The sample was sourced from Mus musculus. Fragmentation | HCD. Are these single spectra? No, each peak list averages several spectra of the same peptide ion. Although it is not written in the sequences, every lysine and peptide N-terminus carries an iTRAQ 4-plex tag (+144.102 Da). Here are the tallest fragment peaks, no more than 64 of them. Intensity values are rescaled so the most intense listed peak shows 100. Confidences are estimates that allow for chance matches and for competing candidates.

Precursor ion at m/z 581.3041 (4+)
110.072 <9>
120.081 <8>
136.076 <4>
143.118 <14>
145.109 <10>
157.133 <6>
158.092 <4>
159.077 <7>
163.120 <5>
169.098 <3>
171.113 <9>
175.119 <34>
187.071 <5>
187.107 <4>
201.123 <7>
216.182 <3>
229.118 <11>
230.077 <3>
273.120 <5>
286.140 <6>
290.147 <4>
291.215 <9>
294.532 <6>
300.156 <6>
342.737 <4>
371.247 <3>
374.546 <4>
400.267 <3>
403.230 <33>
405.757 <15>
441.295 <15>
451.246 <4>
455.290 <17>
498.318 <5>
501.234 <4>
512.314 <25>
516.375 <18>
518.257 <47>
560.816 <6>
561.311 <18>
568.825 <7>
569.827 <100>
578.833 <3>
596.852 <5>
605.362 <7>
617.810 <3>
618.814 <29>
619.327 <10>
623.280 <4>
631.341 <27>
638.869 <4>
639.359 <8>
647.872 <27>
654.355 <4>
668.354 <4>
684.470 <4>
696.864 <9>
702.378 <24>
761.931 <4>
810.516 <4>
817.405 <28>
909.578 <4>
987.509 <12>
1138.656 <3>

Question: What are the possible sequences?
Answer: VKPAGS[Phospho]VNDVGLDALDLDR
Certainty: 0.99
Alternative assignments: none

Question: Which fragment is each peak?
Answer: {"143.12": "int GL-CO", "145.11": "intact tag", "158.09": "y1-NH3", "159.08": "int DA-CO", "169.10": "int PA", "171.11": "int GL", "175.12": "y1", "187.07": "int DA", "201.12": "int LD-CO", "216.18": "a1", "229.12": "int LD", "230.08": "int ND", "273.12": "y2-NH3", "286.14": "int GLD", "290.15": "y2", "300.16": "int LDA", "342.74": "b4(2+)", "371.25": "b5(2+)", "403.23": "y3", "405.76": "b6-H3PO4(2+)", "441.30": "int KPA", "455.29": "b7-H3PO4(2+)", "498.32": "int KPAG", "501.23": "y4-NH3", "512.31": "b8-H3PO4(2+)", "516.38": "b2", "518.26": "y4", "569.83": "b9-H3PO4(2+)", "618.81": "b9(2+)", "619.33": "b9(2+)+i", "631.34": "y5", "647.87": "b11-H3PO4(2+)", "668.35": "b10(2+)", "684.47": "b4", "696.86": "b11(2+)", "702.38": "y6", "761.93": "b13-H3PO4(2+)", "817.41": "y7", "909.58": "b7-H3PO4", "987.51": "y9", "1138.66": "b9-H3PO4"}

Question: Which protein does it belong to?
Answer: Ena/VASP-like protein (Evl, P70429), residues 362 to 380.

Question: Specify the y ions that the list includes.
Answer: y1, y2, y3, y4, y5, y6, y7 and y9.

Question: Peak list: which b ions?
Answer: b2, b4, b5, b9, b10 and b11.

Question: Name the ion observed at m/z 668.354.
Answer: m/z 668.354 represents b10(2+), namely the first 10 residues (VKPAGSVNDV), charge 2+.